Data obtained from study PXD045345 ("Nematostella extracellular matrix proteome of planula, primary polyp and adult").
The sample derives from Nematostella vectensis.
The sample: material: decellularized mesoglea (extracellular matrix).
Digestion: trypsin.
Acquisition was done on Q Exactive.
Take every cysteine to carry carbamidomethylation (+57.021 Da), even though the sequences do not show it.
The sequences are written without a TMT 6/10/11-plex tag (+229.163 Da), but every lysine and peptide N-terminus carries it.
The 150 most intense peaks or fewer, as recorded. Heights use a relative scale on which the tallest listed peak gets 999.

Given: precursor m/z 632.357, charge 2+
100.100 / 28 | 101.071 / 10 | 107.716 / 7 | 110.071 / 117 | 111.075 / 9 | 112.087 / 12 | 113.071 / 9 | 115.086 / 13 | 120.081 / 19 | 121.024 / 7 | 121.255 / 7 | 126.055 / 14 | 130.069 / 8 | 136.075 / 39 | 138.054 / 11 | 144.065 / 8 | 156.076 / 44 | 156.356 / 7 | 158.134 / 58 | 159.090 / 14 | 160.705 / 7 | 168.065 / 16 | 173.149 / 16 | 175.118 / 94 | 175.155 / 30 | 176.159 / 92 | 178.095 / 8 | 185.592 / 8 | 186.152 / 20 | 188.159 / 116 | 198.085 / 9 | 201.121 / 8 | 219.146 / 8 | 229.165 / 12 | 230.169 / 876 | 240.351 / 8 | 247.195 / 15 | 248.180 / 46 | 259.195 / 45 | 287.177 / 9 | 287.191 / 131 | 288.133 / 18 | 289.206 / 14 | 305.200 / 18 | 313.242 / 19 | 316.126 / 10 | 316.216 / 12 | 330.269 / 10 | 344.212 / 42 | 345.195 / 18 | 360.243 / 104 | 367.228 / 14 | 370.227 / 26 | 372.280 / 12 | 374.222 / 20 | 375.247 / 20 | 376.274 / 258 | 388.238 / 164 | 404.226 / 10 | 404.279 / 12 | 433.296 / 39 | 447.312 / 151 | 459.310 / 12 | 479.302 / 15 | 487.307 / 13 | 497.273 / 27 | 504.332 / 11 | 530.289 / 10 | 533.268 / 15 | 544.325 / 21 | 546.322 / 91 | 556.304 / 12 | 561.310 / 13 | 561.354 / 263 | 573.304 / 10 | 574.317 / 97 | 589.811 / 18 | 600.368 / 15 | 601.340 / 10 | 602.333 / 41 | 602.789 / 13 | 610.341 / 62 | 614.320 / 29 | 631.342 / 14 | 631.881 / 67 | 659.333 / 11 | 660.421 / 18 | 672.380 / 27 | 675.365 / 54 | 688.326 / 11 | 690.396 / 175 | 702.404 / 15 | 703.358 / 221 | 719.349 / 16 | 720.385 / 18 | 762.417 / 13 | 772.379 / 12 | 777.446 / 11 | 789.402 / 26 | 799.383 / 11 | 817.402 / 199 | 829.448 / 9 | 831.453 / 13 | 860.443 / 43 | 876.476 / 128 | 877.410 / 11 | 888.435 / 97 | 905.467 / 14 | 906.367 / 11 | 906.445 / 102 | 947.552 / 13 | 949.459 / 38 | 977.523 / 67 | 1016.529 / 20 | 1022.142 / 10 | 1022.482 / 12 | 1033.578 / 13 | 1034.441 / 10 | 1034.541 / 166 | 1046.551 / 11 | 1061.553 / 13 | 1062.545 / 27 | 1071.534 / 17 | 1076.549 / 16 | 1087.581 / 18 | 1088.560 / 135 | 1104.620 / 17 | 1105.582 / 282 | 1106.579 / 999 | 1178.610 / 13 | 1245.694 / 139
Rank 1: GTWENAK (0.99)
Elemental formula: C51[13C]8H92N12[15N]2O16
Monoisotopic mass: 1262.7025 Da
Share of listed intensity explained: 46%
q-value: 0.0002
Organism: Nematostella vectensis
Neutral mass: 1262.699 Da
Order not fixed by the main ion series: none
Assignments: 159.090 (imm(W)), 230.169 (intact tag), 259.195 (a1), 287.191 (b1), 360.243 (a2), 370.227 (b2-H2O), 376.274 (y1), 388.238 (b2), 447.312 (y2), 544.325 (y3-NH3), 546.322 (a3), 556.304 (b3-H2O), 561.354 (y3), 574.317 (b3), 672.380 (y4-H2O), 675.365 (a4), 690.396 (y4), 703.358 (b4), 789.402 (a5), 799.383 (b5-H2O), 817.402 (b5), 860.443 (a6), 876.476 (y5), 888.435 (b6), 977.523 (y6)